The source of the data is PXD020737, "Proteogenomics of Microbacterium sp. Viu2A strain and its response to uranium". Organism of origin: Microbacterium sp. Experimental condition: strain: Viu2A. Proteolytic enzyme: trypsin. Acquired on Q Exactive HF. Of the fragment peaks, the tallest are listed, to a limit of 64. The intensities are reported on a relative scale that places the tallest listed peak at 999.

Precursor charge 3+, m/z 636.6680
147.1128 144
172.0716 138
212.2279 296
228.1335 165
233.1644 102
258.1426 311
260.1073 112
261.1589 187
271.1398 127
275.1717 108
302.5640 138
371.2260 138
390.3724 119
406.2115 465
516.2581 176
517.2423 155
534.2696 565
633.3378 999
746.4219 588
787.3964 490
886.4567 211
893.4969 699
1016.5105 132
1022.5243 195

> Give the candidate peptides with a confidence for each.
LKETNSNVEFLVQMQK, probability 0.99

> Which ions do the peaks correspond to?
* 147.1128 = y1
* 275.1717 = y2
* 406.2115 = y3
* 534.2696 = y4
* 633.3378 = y5
* 746.4219 = y6
* 893.4969 = y7
* 1022.5243 = y8
* 371.2260 = b3
* 787.3964 = b7
* 886.4567 = b8
* 258.1426 = y2-NH3
* 516.2581 = y4-H2O
* 517.2423 = y4-NH3
* 228.1335 = internal-VQ
* 233.1644 = internal-FL-CO
* 260.1073 = internal-QM
* 261.1589 = internal-FL

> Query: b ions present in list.
b3, b7 and b8.